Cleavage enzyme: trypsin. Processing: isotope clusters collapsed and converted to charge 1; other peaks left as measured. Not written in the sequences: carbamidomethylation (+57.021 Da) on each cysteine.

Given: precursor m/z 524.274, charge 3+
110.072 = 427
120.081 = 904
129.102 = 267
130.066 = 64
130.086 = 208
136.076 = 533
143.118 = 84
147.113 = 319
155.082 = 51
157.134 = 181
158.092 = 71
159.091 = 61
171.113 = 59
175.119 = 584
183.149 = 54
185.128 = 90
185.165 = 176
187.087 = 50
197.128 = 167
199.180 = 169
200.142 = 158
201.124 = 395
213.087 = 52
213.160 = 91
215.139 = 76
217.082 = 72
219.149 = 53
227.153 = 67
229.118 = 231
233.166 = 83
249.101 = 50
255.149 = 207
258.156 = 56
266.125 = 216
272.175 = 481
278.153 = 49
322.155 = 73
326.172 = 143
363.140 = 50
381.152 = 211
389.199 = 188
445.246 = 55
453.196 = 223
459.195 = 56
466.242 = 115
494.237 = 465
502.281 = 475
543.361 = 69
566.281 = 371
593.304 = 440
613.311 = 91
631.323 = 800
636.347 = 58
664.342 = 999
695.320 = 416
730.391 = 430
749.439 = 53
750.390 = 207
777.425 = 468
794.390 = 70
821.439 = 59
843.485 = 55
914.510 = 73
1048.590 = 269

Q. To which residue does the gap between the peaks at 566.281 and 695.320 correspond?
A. The interval measures 129.039 and matches glutamate (E), residue mass 129.043.

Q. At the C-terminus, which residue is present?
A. Residue: arginine (R).

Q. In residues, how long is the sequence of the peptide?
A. 13 amino acid residues.

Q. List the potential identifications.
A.
* HQDLVALVELMM[+15.9949]R [high]
* HQDLVALVELM[+15.9949]MR [very low]
Positional isomers that this scan does not fully resolve.

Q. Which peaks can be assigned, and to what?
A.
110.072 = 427 [immonium H]
120.081 = 904 [n/a]
129.102 = 267 [n/a]
130.066 = 64 [n/a]
130.086 = 208 [n/a]
136.076 = 533 [n/a]
143.118 = 84 [n/a]
147.113 = 319 [n/a]
155.082 = 51 [n/a]
157.134 = 181 [n/a]
158.092 = 71 [y1-NH3]
159.091 = 61 [n/a]
171.113 = 59 [n/a]
175.119 = 584 [y1]
183.149 = 54 [n/a]
185.128 = 90 [n/a]
185.165 = 176 [n/a]
187.087 = 50 [n/a]
197.128 = 167 [n/a]
199.180 = 169 [n/a]
200.142 = 158 [n/a]
201.124 = 395 [n/a]
213.087 = 52 [n/a]
213.160 = 91 [n/a]
215.139 = 76 [n/a]
217.082 = 72 [n/a]
219.149 = 53 [n/a]
227.153 = 67 [n/a]
229.118 = 231 [n/a]
233.166 = 83 [n/a]
249.101 = 50 [b2-NH3]
255.149 = 207 [n/a]
258.156 = 56 [y2-CH4SO]
266.125 = 216 [b2]
272.175 = 481 [n/a]
278.153 = 49 [n/a]
322.155 = 73 [y2]
326.172 = 143 [n/a]
363.140 = 50 [b3-H2O]
381.152 = 211 [b3]
389.199 = 188 [y3-CH4SO]
445.246 = 55 [n/a]
453.196 = 223 [y3]
459.195 = 56 [n/a]
466.242 = 115 [a4]
494.237 = 465 [b4]
502.281 = 475 [y4-CH4SO]
543.361 = 69 [n/a]
566.281 = 371 [y4]
593.304 = 440 [b5]
613.311 = 91 [n/a]
631.323 = 800 [y5-CH4SO]
636.347 = 58 [a6]
664.342 = 999 [b6]
695.320 = 416 [y5]
730.391 = 430 [y6-CH4SO]
749.439 = 53 [n/a]
750.390 = 207 [n/a]
777.425 = 468 [b7]
794.390 = 70 [y6]
821.439 = 59 [n/a]
843.485 = 55 [n/a]
914.510 = 73 [y8-CH4SO]
1048.590 = 269 [n/a]

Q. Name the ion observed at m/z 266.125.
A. The signal at m/z 266.125 corresponds to b2, namely the first 2 residues (HQ), charge 1+.

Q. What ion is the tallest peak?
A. m/z 664.342 is labelled b6, which refers to the first 6 residues (HQDLVA), charge 1+.